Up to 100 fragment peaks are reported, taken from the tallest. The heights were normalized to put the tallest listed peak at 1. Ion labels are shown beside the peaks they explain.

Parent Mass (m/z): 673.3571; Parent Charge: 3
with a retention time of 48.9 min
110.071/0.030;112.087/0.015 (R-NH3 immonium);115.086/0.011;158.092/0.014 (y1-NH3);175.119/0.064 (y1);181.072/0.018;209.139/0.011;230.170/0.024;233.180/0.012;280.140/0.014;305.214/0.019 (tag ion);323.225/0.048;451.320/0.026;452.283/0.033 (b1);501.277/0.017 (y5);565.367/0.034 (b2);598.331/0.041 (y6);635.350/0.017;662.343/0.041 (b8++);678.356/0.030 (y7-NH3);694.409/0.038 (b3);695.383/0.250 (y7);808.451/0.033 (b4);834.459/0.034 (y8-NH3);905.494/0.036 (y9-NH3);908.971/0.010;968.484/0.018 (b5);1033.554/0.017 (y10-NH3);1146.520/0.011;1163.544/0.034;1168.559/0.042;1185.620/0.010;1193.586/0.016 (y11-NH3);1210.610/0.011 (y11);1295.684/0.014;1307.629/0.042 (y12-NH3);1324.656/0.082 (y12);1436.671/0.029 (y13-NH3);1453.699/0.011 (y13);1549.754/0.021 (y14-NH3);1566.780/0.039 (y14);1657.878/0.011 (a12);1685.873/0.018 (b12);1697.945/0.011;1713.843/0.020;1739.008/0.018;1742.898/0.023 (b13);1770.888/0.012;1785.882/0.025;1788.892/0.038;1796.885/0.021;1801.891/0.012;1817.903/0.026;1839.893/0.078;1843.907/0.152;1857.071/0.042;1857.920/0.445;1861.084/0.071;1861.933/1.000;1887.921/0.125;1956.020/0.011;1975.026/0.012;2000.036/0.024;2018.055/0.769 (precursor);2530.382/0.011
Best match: (tmtpro)-FLENC(cam)QARPPPAGTR 99%
Mods: a TMTpro tag on the N-terminus and carbamidomethylation on C5
Chemical formula: C81[13C]7H141N25[15N]2O25S
Matched intensity: 42%
Cleavages seen: 11 of 14
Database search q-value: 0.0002
From protein: SH3 and multiple ankyrin repeat domains protein 1 (Shank1, Q9WV48)
Protein's organism: Rattus norvegicus
Residues the ladder does not order: Q6-R8, P11-A12

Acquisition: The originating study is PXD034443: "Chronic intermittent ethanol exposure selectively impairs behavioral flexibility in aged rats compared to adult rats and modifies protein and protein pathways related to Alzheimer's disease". organism=Rattus norvegicus. The sample: material: hippocampus; time: young adult (8 weeks old at start); tmt mix: ethanol gavage and water gavage rats; fraction: 7. The sample was digested using trypsin. Data were collected on Q Exactive HF.